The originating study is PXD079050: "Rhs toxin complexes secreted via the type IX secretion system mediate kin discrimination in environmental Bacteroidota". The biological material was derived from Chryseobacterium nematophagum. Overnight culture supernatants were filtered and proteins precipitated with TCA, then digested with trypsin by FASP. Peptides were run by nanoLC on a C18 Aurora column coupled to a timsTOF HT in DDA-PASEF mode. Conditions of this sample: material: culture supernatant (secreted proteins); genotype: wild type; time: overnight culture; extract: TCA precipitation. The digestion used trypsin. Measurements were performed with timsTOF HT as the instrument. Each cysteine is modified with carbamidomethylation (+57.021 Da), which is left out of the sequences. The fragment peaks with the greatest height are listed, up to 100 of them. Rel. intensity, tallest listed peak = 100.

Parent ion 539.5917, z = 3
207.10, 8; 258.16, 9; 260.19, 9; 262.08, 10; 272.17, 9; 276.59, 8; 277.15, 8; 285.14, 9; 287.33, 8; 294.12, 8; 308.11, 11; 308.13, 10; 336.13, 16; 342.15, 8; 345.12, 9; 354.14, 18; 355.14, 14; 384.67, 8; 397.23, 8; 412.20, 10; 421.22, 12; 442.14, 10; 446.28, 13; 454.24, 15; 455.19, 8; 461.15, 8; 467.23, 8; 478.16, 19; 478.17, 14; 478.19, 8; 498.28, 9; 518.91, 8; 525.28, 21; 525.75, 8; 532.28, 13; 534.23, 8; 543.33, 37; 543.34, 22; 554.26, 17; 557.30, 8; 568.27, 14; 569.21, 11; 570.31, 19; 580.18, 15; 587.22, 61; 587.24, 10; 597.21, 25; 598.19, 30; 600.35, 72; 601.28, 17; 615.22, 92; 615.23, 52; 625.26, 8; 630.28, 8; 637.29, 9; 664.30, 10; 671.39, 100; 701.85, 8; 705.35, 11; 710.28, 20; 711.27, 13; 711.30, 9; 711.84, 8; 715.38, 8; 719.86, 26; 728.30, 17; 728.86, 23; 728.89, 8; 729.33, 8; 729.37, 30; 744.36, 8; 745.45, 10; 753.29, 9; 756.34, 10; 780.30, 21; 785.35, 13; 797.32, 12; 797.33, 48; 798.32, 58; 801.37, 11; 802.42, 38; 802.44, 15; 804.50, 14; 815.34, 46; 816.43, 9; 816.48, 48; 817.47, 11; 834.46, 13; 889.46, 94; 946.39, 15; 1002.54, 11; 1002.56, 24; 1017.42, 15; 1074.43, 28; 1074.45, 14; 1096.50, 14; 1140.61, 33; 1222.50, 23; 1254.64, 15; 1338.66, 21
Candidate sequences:
* CTTDHISMAGPWLK (0.99)
PTMs: only the fixed ones; Elemental formula: C70H109N19O21S2; Precursor error: +2.8 ppm; Intensity explained: 51%; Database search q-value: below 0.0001
Fragment annotation:
* 260.19 = y2
* 262.08 = b2
* 272.17 = y4^2
* 308.11 = b5^2
* 345.12 = b3-H2O
* 354.14 = internal TDH
* 397.23 = internal PWL
* 412.20 = internal AGPW
* 446.28 = y3
* 454.24 = internal GPWL
* 455.19 = internal TTDH
* 467.23 = internal TDHI
* 478.16 = b4
* 543.33 = y4
* 570.31 = y10^2
* 587.22 = a5
* 597.21 = b5-H2O
* 600.35 = y5
* 615.22 = b5
* 671.39 = y6
* 710.28 = b6-H2O
* 719.86 = y13-H2O^2
* 728.30 = b6
* 728.86 = y13^2
* 797.33 = b7-H2O
* 802.42 = y7
* 815.34 = b7
* 889.46 = y8
* 946.39 = b8
* 1002.54 = y9
* 1017.42 = b9
* 1074.43 = b10
* 1254.64 = y11
* 1338.66 = y12-NH3